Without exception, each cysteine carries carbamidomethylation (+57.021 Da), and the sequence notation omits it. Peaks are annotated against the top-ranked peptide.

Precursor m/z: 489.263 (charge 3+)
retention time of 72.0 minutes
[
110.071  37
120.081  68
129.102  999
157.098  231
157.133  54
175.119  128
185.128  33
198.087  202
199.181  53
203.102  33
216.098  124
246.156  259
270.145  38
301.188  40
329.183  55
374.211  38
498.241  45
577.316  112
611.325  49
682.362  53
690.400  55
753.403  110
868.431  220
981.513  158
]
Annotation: immonium H at 110.07, a2 at 129.10, b2 at 157.10, int AL-CO at 157.13, y1 at 175.12, int AL at 185.13, int GSA-H2O at 198.09, int GSA at 216.10, y2 at 246.16, int GSAL at 329.18, y4 at 498.24, y5 at 611.33, y6 at 682.36, y7 at 753.40, y8 at 868.43, y9 at 981.51
ID: GVGSALLDAALHDAR (99%)
Modified residues: none
Molecular formula: C62H104N20O21
Monoisotopic mass: 1464.7685 Da
Explained intensity: 86%
Backbone bonds with an ion: 9 of 14
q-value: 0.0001

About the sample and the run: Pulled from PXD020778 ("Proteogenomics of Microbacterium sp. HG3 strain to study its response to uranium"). Organism(s): Microbacterium sp. Sample conditions: strain: HG3. Protease used: trypsin. Acquisition instrument: Q Exactive HF.